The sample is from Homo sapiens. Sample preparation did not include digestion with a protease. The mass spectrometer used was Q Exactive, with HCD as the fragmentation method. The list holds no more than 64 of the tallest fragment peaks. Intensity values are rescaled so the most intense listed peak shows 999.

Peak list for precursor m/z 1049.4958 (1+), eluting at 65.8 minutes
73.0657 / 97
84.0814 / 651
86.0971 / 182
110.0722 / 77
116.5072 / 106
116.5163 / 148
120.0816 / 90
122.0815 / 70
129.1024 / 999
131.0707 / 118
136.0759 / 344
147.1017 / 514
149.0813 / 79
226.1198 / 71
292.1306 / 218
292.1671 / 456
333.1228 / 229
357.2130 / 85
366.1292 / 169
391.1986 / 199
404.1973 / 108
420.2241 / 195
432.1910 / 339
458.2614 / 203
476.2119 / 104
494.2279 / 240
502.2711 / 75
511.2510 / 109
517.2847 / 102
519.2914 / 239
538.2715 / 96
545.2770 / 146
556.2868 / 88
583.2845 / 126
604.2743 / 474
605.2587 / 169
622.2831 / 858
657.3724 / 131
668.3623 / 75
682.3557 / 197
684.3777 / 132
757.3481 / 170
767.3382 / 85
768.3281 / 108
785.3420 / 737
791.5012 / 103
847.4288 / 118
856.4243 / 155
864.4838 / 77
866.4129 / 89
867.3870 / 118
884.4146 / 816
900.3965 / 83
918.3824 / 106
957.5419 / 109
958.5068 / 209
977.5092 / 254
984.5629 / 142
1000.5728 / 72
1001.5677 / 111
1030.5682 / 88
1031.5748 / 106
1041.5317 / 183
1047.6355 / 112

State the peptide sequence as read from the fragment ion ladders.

Since the precursor at m/z 1049.4958 has charge 1+, its neutral mass is 1048.489 Da.

The y ladder begins at 19.018 (water plus a proton) and is read from the C-terminus:
y ion 556.2868: +537.2690 = a stretch of undetermined residues
y ion 684.3777: +128.0909 = K
y ion 847.4288: +163.0511 = Y
Beyond the last y ion, up to the whole peptide (MH+): 202.07 = a gap (could be A + M, or C + V, or D + S, in either order)

b ladder, read from the N-terminal end, beginning with a proton (1.007):
b ion 366.1292: +365.1219 = a stretch of undetermined residues
b ion 494.2279: +128.0987 = K
b ion 622.2831: +128.0552 = Q
b ion 785.3420: +163.0589 = Y
b ion 884.4146: +99.0726 = V
Remainder from the last b ion to MH+ minus water: 147.07 = F

From these steps alone: <202.07>YKQYVF.

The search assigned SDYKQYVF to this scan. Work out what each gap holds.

The gap of 202.07 is SD, calculated 202.059.
Total: 1048.487 Da calculated, 1048.489 Da from the precursor.

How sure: 99%
Marked peaks: 84.0814: K-NH3 immonium, 120.0816: F immonium, 136.0759: Y immonium, 366.1292: b3, 391.1986: internal-QYV, 420.2241: internal-YKQ, 476.2119: b4-H2O, 494.2279: b4, 519.2914: internal-KQYV, 556.2868: y4, 583.2845: internal-YKQY, 604.2743: b5-H2O, 605.2587: b5-NH3, 622.2831: b5, 684.3777: y5, 757.3481: a6, 767.3382: b6-H2O, 768.3281: b6-NH3, 785.3420: b6, 847.4288: y6, 856.4243: a7, 866.4129: b7-H2O, 867.3870: b7-NH3, 884.4146: b7